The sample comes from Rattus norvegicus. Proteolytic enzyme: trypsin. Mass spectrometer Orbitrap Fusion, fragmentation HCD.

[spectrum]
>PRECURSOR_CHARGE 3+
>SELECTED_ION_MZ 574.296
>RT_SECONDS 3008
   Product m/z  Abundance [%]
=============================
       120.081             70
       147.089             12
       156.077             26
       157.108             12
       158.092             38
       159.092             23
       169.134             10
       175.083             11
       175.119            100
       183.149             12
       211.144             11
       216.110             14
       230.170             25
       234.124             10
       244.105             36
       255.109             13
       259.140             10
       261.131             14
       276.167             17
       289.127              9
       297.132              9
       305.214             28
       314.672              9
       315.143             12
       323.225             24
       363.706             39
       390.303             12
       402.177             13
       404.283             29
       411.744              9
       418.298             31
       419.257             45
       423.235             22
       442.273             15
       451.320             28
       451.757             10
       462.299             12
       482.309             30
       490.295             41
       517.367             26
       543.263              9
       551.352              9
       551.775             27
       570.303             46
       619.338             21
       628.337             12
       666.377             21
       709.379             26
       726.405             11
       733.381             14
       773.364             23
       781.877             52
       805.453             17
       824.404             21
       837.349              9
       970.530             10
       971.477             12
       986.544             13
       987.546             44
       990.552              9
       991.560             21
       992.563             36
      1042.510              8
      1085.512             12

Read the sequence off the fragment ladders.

Precursor neutral mass is 1719.866 Da (m/z 574.296, charge state 3+).

y ladder as read from the C-terminus, with water plus a proton (19.018) as the base:
y1 175.119: +156.101 = R
y2 276.167: +101.048 = T
y3 423.235: +147.068 = F
y4 570.303: +147.068 = F
y5 726.405: +156.102 = R
The whole peptide (MH+) lies 994.47 above the last y ion, matching a stretch of undetermined residues

b ladder as read from the N-terminus, with a proton (1.007) as the base:
b1 419.257: +418.250 = N with the terminal +304.21
b2 490.295: +71.038 = A
b3 619.338: +129.043 = E
b4 733.381: +114.043 = N

b 733.381 plus y 726.405 differs from the neutral mass plus two protons by 262.09 = possibly D + F, or M + M (order not shown)

These steps get as far as [TMTpro]-NAEN(262.09 Da)RFFTR, leaving the gaps open.

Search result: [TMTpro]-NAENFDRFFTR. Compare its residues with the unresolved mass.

Gap 262.09 -> FD (262.095)
Peptide mass: 1719.865 Da (calculated).

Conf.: 0.99
Fragment matches: 175.119 = y1; 276.167 = y2; 423.235 = y3; 570.303 = y4; 726.405 = y5; 363.706 = y5(2+); 551.775 = y8(2+); 419.257 = b1; 490.295 = b2; 619.338 = b3; 733.381 = b4; 157.108 = y1-H2O; 158.092 = y1-NH3; 259.140 = y2-NH3; 709.379 = y5-NH3; 824.404 = y6-NH3; 971.477 = y7-NH3; 1085.512 = y8-NH3; 543.263 = y8-NH3(2+); 462.299 = a2; 120.081 = imm(F); 305.214 = cleaved tag